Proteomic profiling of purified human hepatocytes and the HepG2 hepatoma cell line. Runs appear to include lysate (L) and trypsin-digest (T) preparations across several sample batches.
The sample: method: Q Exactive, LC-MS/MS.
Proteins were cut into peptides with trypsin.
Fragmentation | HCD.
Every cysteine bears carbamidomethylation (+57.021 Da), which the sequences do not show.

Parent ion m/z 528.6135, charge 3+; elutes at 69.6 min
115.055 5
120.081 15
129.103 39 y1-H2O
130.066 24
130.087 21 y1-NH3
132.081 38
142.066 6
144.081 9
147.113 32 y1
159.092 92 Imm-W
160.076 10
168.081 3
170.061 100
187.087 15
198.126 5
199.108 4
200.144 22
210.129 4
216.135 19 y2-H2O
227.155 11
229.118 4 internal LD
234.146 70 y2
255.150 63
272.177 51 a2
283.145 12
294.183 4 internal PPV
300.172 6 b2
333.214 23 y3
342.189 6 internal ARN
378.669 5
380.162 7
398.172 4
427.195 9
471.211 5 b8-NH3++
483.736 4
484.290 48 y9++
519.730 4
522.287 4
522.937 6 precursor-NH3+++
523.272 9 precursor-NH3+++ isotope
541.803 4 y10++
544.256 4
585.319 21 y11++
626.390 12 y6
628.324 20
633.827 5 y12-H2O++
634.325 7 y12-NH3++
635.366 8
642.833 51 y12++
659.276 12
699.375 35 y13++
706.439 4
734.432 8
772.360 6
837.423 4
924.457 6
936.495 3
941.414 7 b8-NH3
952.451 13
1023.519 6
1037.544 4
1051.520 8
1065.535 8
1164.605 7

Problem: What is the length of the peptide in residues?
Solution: 14 residues long.

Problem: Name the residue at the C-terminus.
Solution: Lysine (K).

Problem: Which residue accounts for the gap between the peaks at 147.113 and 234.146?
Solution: The gap comes to 87.033. The residue that fits is serine (S), residue mass 87.032.

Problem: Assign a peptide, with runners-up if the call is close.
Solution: WLDSDARNPPVVSK
Match confidence: 0.99